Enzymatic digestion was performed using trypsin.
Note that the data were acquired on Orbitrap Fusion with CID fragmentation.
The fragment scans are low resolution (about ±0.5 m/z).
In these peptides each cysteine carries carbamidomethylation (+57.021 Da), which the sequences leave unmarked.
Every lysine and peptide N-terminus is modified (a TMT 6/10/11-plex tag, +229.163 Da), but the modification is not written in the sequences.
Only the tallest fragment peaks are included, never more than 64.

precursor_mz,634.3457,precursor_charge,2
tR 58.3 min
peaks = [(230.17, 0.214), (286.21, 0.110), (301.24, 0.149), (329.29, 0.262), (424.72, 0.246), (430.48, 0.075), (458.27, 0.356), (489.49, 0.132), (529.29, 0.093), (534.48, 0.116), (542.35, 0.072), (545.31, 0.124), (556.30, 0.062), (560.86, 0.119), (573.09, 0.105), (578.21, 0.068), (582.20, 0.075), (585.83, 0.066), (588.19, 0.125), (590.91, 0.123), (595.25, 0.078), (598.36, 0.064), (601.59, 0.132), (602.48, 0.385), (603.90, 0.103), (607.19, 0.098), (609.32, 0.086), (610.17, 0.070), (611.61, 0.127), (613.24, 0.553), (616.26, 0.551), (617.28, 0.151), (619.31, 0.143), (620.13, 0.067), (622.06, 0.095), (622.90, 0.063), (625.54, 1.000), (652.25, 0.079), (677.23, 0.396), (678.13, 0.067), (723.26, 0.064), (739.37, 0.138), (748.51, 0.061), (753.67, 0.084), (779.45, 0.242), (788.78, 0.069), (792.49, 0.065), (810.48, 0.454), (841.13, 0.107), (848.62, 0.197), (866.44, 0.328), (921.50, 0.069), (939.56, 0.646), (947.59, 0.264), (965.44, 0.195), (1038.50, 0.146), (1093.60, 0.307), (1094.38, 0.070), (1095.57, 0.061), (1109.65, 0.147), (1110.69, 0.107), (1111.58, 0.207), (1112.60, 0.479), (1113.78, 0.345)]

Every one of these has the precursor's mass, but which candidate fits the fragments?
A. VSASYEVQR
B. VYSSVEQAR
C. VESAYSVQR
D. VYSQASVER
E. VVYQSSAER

Best fit: C

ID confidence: 99%
Assigned peaks: 286.21 y2-NH3 | 301.24 a1 | 329.29 b1 | 458.27 b2 | 545.31 b3 | 598.36 b4-H2O | 616.26 b4 | 617.28 b4 M+1 | 625.54 prec-H2O++ | 652.25 y5 | 723.26 y6 | 779.45 b5 | 792.49 y7-H2O | 810.48 y7 | 866.44 b6 | 921.50 y8-H2O | 939.56 y8 | 947.59 b7-H2O | 965.44 b7 | 1093.60 b8